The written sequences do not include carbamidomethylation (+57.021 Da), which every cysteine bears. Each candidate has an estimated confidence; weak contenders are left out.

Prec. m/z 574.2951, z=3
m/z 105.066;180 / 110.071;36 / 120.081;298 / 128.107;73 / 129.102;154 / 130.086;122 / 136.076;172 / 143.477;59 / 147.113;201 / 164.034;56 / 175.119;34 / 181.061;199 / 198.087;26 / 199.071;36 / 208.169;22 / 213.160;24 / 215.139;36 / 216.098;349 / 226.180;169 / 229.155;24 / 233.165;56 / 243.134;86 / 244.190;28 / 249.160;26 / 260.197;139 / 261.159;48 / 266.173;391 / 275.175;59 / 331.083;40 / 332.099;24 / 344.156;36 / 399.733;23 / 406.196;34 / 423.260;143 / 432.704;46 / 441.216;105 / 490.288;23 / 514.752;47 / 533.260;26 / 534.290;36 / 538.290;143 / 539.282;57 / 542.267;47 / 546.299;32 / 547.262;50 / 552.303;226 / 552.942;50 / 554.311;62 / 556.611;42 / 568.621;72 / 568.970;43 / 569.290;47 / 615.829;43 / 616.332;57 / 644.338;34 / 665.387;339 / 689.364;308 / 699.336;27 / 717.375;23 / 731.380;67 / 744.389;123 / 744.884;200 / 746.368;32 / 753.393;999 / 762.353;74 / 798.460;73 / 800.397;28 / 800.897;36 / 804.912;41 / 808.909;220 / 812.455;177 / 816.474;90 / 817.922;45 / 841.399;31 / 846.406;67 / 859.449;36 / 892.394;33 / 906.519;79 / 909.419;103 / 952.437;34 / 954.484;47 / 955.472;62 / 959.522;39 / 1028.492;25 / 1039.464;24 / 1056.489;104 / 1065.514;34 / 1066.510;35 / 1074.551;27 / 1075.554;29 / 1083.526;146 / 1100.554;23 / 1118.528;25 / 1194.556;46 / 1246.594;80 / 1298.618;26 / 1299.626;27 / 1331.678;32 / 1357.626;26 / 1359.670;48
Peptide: SQQFRDFFIEYLK
Probability: 99%
Explained intensity: 60%; Cleavages seen: 11 of 12; Taxon: Caenorhabditis elegans; Observed mass: 1719.863 Da; Residues whose order the peaks leave open: S1-Q2
Ion assignments:
753.393 y11 2+
216.098 b2
665.387 y5
689.364 y10 2+
120.081 imm F
552.303 y4
808.909 y12-NH3 2+
147.113 y1
744.884 y11-NH3 2+
812.455 y6
136.076 imm Y
129.102 y1-H2O
423.260 y3
260.197 y2
744.389 y11-H2O 2+
130.086 y1-NH3
1056.489 b8
909.419 b7
243.134 internal-IE
762.353 b6
568.621 parent-NH3 3+
616.332 y9 2+ iso1
233.165 internal-FI-CO
547.262 internal-QFRD
261.159 internal-FI
615.829 y9 2+
959.522 y7
344.156 b3
534.290 y4-H2O
199.071 b2-NH3
215.139 internal-IE-CO
406.196 internal-IEY
892.394 b7-NH3
1075.554 y8 iso1
1074.551 y8
1299.626 b10 iso1
1298.618 b10
198.087 b2-H2O
1028.492 a8
1039.464 b8-NH3

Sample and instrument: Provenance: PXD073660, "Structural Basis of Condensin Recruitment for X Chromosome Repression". The sample was prepared from Caenorhabditis elegans. Recorded for this sample: treatment: BS3 cross-linking; dose: 0.5 mM BS3; extract: in-gel trypsin digest of cross-linked bands. The proteins had been digested by trypsin. MS used: Orbitrap Ascend.